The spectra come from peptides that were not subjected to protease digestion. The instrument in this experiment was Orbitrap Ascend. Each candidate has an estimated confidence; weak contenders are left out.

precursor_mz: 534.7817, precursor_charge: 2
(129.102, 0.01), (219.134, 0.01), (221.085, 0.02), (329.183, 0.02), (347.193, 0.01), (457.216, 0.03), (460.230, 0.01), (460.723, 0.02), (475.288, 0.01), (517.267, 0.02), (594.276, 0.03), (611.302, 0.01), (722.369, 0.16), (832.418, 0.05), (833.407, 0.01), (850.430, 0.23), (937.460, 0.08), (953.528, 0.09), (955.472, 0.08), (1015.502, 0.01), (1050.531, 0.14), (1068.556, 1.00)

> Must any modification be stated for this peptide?
Nope.

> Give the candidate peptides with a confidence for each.
  DNARHKQSL: 0.95

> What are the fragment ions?
219.134 = y2, 347.193 = y3, 475.288 = y4, 953.528 = y8, 457.216 = b4, 594.276 = b5, 722.369 = b6, 850.430 = b7, 937.460 = b8, 329.183 = y3-H2O, 832.418 = b7-H2O, 833.407 = b7-NH3, 460.230 = b8-H2O++, 460.723 = b8-NH3++, 1068.556 = p